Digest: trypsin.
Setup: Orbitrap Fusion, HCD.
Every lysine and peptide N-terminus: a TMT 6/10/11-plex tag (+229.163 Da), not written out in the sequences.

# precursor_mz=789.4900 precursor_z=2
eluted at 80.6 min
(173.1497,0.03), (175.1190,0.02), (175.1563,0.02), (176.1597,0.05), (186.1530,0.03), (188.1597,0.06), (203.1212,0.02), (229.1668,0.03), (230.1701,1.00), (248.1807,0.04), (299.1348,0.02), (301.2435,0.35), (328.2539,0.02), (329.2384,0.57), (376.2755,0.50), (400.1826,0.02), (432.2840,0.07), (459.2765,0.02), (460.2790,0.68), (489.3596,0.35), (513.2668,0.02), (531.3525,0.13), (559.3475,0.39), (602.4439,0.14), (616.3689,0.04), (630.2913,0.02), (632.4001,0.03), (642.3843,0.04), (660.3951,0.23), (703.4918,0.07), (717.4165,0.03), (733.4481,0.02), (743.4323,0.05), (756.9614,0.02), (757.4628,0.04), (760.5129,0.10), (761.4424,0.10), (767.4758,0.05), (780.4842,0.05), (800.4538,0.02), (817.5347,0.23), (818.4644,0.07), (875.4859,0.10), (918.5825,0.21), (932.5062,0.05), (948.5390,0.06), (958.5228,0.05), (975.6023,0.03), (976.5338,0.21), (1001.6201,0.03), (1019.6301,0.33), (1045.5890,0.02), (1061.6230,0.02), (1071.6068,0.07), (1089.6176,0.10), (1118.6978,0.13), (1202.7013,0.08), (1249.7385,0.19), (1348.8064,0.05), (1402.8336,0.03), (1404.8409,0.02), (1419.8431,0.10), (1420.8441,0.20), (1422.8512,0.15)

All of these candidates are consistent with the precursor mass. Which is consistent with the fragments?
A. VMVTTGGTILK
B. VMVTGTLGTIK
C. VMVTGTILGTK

Option A.

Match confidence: very high
Peak identities: 230.1701 -> whole tag, 301.2435 -> a1, 329.2384 -> b1, 376.2755 -> y1, 432.2840 -> a2, 460.2790 -> b2, 489.3596 -> y2, 531.3525 -> a3, 559.3475 -> b3, 602.4439 -> y3, 616.3689 -> y10-H2O++, 632.4001 -> a4, 642.3843 -> b4-H2O, 660.3951 -> b4, 703.4918 -> y4, 733.4481 -> a5, 743.4323 -> b5-H2O, 760.5129 -> y5, 761.4424 -> b5, 780.4842 -> parent-H2O++, 800.4538 -> b6-H2O, 817.5347 -> y6, 818.4644 -> b6, 875.4859 -> b7, 918.5825 -> y7, 948.5390 -> a8, 958.5228 -> b8-H2O, 976.5338 -> b8, 1001.6201 -> y8-H2O, 1019.6301 -> y8, 1061.6230 -> a9, 1071.6068 -> b9-H2O, 1089.6176 -> b9, 1118.6978 -> y9, 1202.7013 -> b10, 1249.7385 -> y10